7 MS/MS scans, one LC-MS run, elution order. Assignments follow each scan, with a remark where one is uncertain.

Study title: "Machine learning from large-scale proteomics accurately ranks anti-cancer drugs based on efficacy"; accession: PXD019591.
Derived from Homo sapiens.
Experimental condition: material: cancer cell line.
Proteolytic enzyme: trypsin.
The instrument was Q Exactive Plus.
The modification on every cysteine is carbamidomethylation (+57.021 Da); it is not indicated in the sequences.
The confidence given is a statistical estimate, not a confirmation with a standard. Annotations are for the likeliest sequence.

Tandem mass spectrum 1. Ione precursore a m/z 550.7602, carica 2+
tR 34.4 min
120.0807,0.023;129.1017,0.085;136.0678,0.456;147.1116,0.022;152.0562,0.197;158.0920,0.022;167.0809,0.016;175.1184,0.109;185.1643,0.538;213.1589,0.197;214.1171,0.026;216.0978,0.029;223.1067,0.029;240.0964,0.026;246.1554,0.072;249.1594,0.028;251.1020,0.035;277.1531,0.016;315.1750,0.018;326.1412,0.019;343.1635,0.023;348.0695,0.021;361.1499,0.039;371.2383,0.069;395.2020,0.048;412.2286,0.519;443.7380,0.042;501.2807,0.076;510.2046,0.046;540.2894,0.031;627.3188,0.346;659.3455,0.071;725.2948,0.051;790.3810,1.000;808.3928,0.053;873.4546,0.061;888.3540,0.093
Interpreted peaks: 158.09 [y1-17], 175.12 [y1], 185.16 [a2], 213.16 [b2], 216.10 [internal-SQ], 223.11 [internal-YS-28], 246.16 [y2], 249.16 [internal-IY-28], 251.10 [internal-YS], 277.15 [internal-IY], 315.18 [y3-98], 412.23 [y4-98], 510.20 [y4], 540.29 [y5-98], 627.32 [y6-98], 725.29 [y6], 790.38 [y7-98], 888.35 [y7]
Proposed peptide: VIYSQPS(ph)AR 99%

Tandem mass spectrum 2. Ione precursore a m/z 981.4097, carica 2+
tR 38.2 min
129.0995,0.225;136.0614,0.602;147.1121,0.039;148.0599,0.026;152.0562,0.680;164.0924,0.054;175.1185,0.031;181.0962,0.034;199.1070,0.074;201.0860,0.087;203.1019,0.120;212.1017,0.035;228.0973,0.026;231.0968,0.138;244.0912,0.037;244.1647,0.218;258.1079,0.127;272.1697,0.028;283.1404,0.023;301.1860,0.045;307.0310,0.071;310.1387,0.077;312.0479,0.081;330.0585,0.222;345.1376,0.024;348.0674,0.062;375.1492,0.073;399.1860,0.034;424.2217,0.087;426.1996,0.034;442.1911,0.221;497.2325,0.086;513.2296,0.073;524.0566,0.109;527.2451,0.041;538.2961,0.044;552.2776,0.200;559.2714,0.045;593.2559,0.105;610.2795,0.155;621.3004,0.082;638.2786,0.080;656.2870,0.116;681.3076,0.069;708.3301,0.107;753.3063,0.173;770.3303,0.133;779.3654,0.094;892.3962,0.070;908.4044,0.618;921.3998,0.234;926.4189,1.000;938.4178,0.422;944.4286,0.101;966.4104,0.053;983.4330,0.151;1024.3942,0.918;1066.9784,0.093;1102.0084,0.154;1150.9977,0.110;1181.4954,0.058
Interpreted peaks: 148.06 [y1], 201.09 [y2-18], 258.11 [b3], 283.14 [internal-NPA], 345.14 [internal-TEN], 375.15 [y4-98], 399.19 [internal-EAPT], 426.20 [b5], 442.19 [internal-PTEN], 527.25 [b6], 552.28 [internal-PPTQQ], 610.28 [internal-PTENPA], 638.28 [b7-18], 656.29 [b7], 753.31 [b8-17], 770.33 [b8], 921.40 [b10-17], 926.42 [y9-98], 938.42 [b10], 1024.39 [y9]
Proposed peptide: AGEAPTENPAPPTQQS(ph)SAE 45%; else AGEAPTENPAPPTQQSS(ph)AE 40%
The peaks do not settle the modification site.

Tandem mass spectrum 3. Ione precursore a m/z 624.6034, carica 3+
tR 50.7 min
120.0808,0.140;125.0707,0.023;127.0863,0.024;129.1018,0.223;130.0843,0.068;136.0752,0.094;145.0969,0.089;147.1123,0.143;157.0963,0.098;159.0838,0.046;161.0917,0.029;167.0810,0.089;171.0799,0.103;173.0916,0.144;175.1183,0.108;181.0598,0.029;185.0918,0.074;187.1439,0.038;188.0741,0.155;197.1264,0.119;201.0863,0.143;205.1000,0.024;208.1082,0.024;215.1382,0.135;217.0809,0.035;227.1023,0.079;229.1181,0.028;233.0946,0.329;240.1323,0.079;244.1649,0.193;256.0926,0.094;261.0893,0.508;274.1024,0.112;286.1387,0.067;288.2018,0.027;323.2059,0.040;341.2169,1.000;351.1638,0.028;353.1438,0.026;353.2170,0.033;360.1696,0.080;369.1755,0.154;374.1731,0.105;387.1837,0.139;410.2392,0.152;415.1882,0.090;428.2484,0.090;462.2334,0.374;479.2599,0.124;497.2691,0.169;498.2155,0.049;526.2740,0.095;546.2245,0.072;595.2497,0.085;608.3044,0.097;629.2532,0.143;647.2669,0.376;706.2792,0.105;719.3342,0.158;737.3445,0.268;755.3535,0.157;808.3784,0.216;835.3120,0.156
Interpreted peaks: 129.10 [y1-18], 130.08 [y1-17], 145.10 [internal-TA-28], 147.11 [y1], 173.09 [internal-TA], 187.14 [internal-TL-28], 197.13 [internal-TL-18], 201.09 [internal-AE], 215.14 [internal-TL], 217.08 [internal-DT], 233.09 [a2], 244.16 [y2], 256.09 [internal-GDT-18], 261.09 [b2], 274.10 [internal-GDT], 286.14 [internal-IGD], 323.21 [y3-18], 341.22 [y3], 374.17 [b3], 387.18 [internal-IGDT], 410.24 [y4-98], 497.27 [y5-98], 546.22 [b5], 595.25 [y5], 629.25 [b6-18], 647.27 [b6], 706.28 [y6-18], 755.35 [y7-98]
Proposed peptide: MEIGDTLSTAEESS(ph)PPK 60%; else MEIGDTLSTAEES(ph)SPPK 40%
The peaks do not settle the modification site.

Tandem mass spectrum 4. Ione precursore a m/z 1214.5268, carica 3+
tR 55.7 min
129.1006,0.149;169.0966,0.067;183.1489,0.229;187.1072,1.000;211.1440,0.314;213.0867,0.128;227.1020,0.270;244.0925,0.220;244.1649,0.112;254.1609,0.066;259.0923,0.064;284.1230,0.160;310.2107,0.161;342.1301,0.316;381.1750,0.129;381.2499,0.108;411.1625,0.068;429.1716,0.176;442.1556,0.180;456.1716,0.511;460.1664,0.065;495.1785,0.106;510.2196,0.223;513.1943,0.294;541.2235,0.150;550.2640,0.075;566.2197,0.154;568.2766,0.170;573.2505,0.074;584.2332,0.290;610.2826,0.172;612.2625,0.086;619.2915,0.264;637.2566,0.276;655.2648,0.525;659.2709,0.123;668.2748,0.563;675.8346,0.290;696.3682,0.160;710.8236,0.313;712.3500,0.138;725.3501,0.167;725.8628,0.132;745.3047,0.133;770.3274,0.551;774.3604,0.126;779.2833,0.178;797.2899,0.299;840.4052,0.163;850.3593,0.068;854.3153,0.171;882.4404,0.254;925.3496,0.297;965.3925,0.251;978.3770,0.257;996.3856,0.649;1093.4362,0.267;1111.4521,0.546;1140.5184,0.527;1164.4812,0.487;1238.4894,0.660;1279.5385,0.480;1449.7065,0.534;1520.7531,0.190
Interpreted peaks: 169.10 [y2-18], 183.15 [internal-PL-28], 187.11 [y2], 211.14 [internal-PL], 213.09 [internal-PD], 227.10 [internal-EP], 244.09 [internal-DGA], 259.09 [internal-EE], 284.12 [internal-DAP], 310.21 [internal-PLV], 342.13 [internal-PDE], 381.18 [internal-PAPD], 381.25 [internal-PLVA], 456.17 [internal-PEGGD], 510.22 [internal-PAPDE], 513.19 [internal-PEGGDG], 568.28 [b7-98], 619.29 [b13-98^2], 655.26 [y8-18], 659.27 [b13-18^2], 668.27 [b13^2], 675.83 [b14-98^2], 696.37 [b8-98], 770.33 [y9], 996.39 [y11-18], 1093.44 [y12-18], 1111.45 [y12], 1140.52 [b12-98], 1164.48 [y13-18], 1238.49 [b12], 1279.54 [y14], 1449.71 [b15-98], 1520.75 [b16-98]
Proposed peptide: SGSGPS(ph)LKGEEEPLVASEDGAVDAPAPDEPEGGDGAAP 35%; else S(ph)GSGPSLKGEEEPLVASEDGAVDAPAPDEPEGGDGAAP 30%; else SGS(ph)GPSLKGEEEPLVASEDGAVDAPAPDEPEGGDGAAP 25%
The peaks do not settle the modification site.

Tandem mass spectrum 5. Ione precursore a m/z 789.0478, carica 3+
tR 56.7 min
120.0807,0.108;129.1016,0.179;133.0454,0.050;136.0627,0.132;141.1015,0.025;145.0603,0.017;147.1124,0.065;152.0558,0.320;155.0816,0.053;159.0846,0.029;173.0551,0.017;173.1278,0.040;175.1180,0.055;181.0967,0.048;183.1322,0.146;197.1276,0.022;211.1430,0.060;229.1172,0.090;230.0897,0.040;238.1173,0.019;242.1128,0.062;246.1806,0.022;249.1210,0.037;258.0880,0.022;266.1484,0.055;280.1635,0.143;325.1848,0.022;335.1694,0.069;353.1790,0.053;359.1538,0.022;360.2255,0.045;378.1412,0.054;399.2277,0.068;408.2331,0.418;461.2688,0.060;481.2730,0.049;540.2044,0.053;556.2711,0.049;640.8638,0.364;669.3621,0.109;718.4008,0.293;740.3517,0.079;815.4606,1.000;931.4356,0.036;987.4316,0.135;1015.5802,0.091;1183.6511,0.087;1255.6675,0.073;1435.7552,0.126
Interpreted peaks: 129.10 [y1-18], 145.06 [a2], 147.11 [y1], 155.08 [internal-PG], 173.06 [b2], 211.14 [internal-LP], 242.11 [internal-PGS], 246.18 [y2], 266.15 [internal-PPA], 353.18 [internal-PPAS], 360.23 [y3], 399.23 [y8-18^2], 408.23 [y8^2], 461.27 [y4], 640.86 [y13^2], 718.40 [y7], 815.46 [y8], 987.43 [b12-98], 1015.58 [y10], 1183.65 [y12], 1435.76 [y15-17]
Proposed peptide: GDGGS(ph)TTGLSATPPASLPGSLTNVK 25%; else GDGGSTTGLS(ph)ATPPASLPGSLTNVK 25%; else GDGGSTTGLSAT(ph)PPASLPGSLTNVK 15%; else GDGGST(ph)TGLSATPPASLPGSLTNVK 15%
The peaks do not settle the modification site.

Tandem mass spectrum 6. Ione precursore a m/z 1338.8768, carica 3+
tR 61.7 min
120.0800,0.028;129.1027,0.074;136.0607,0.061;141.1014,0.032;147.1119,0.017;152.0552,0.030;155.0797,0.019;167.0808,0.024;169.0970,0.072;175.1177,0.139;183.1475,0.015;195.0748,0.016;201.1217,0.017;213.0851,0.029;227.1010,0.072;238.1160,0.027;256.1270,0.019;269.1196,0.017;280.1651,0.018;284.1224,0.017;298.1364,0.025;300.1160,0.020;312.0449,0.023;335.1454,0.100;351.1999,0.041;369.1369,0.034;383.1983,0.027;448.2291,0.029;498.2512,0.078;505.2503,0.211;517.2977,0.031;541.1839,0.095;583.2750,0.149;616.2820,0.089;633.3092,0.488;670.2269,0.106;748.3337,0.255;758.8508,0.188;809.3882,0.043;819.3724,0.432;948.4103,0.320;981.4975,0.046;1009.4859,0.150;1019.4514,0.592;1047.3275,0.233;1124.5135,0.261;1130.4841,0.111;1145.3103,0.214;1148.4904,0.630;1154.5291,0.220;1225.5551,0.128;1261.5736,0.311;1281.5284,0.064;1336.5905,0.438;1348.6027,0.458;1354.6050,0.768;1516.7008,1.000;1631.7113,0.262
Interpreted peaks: 141.10 [internal-AP-28], 169.10 [internal-AP], 175.12 [y1], 201.12 [internal-SL], 213.09 [internal-DP], 227.10 [internal-PE], 238.12 [internal-PAS-18], 256.13 [internal-PAS], 284.12 [internal-DPA], 298.14 [b3], 300.12 [internal-PSD], 335.15 [y2], 383.20 [internal-PER], 448.23 [y3], 498.25 [internal-PASLE], 505.25 [y4], 583.28 [b5], 616.28 [y5-17], 633.31 [y5], 748.33 [y6], 758.85 [y14^2], 819.37 [y7], 948.41 [y8], 981.50 [a9], 1009.49 [b9], 1019.45 [y9], 1124.51 [b10], 1130.48 [y10-18], 1148.49 [y10], 1225.56 [b11], 1261.57 [y11], 1336.59 [b12-18], 1348.60 [y12], 1354.61 [b12], 1516.70 [y14], 1631.71 [y15]
Proposed peptide: EAPERPSLEDTEPSDS(ph)GDEMMDPASLEAEADQGLCR 60%; else EAPERPSLEDTEPS(ph)DSGDEMMDPASLEAEADQGLCR 40%
The peaks do not settle the modification site.

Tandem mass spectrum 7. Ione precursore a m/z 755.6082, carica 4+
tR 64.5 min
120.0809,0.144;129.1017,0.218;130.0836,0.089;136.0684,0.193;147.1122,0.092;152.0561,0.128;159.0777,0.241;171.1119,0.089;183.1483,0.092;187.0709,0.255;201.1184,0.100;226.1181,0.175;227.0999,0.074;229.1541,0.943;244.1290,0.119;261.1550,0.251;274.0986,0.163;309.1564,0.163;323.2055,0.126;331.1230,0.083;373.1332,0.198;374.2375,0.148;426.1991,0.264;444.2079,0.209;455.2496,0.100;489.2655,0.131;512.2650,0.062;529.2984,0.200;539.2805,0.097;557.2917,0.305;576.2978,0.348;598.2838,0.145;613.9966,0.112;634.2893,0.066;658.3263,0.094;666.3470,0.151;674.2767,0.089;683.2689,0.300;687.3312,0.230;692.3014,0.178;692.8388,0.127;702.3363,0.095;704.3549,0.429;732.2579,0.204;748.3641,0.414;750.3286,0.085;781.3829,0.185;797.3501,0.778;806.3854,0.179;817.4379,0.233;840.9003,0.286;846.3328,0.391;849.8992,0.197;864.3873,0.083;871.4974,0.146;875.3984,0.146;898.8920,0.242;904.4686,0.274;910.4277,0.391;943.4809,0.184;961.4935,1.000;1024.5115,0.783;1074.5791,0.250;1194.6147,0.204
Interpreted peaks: 129.10 [y1-18], 147.11 [y1], 159.08 [b2], 244.13 [y2-17], 261.16 [y2], 309.16 [internal-PPGG], 323.21 [internal-PPK], 331.12 [internal-QSD], 374.24 [y3], 444.21 [internal-SQLD], 489.27 [y4], 576.30 [y5], 598.28 [internal-PGSQLD], 687.33 [y6-17], 704.35 [y6], 750.33 [b16^2], 817.44 [y7], 864.39 [b18^2], 898.89 [b19-18^2], 904.47 [y8], 943.48 [y9-18], 961.49 [y9], 1074.58 [y10]
Proposed peptide: TGSSS(ph)PPGGPPKPGSQLDSMLGSLQSDLNK 55%; else TGSS(ph)SPPGGPPKPGSQLDSMLGSLQSDLNK 15%; else TGS(ph)SSPPGGPPKPGSQLDSMLGSLQSDLNK 15%
The peaks do not settle the modification site.